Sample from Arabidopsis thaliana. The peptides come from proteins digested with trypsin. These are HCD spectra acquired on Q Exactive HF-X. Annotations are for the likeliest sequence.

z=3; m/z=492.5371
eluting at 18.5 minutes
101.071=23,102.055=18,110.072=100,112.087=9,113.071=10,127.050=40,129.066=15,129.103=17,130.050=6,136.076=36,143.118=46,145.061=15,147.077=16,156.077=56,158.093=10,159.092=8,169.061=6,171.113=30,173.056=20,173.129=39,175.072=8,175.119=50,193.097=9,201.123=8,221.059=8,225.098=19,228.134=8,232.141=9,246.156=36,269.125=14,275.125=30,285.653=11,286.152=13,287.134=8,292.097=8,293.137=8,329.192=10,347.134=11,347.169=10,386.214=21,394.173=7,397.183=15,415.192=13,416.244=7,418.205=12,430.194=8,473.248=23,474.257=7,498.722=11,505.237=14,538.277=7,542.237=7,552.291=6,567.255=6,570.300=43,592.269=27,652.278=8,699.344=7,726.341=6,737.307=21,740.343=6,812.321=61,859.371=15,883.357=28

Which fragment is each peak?
ion	m/z
y1 +R	175.119
y2 +G	232.141
y3 +P	329.192
y4 +G	386.214
y5 +S	473.248
y6 +P	570.300
y6++	285.653
y7 +E	699.344
y8 +C[+57.0215]	859.371
y8++	430.194
y9++ +H	498.722
y10++ +S	542.237
y12++ +GY	652.278
b2 +GD	173.056
y1-NH3	158.093
y6-H2O	552.291
a2	145.061
immonium E	102.055
immonium H	110.072
immonium R-NH3	112.087
immonium Y	136.076

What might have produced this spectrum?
{"GDGYSHC[+57.0215]EPSGPGR": "99%"}